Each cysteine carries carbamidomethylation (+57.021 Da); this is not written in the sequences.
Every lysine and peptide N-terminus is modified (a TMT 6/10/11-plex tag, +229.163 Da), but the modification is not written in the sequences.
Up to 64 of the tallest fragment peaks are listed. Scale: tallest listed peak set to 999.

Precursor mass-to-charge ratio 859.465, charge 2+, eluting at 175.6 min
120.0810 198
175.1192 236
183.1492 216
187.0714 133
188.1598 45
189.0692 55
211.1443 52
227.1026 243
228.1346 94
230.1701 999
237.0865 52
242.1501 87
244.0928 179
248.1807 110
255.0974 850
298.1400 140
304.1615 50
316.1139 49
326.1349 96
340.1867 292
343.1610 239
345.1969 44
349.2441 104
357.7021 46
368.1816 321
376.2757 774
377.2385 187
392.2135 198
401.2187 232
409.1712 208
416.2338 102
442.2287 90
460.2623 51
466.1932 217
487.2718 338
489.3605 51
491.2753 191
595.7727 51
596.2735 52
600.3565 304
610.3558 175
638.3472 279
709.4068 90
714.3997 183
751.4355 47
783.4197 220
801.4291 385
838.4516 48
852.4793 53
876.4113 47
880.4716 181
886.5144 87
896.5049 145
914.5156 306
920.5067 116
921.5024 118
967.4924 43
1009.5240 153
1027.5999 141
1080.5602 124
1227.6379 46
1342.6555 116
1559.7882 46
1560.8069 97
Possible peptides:
1. FNFLEQ[+0.9840]AFDK (confidence 0.99)
Theoretical neutral mass: 1716.9129 Da; Bond coverage: 9 of 9
Ion assignments:
y1: 376.2757
y4: 709.4068
y5: 838.4516
y6: 967.4924
b1: 377.2385
b2: 491.2753
b3: 638.3472
b4: 751.4355
b5: 880.4716
b6: 1009.5240
b7: 1080.5602
b8: 1227.6379
b9: 1342.6555
a1: 349.2441
a3: 610.3558
a5: 852.4793
imm. F: 120.0810
intact tag: 230.1701

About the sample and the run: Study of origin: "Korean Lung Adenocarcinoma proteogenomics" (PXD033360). The origin of the sample is Homo sapiens. Recorded for this sample: material: lung tissue; clinical group: never-smoker lung adenocarcinoma without EGFR or ALK alteration; extract: tryptic peptides, high-pH reversed-phase fraction, global proteome; fraction: 11. The proteins were cleaved with trypsin. The mass spectrometer used was Q Exactive, with HCD as the fragmentation method.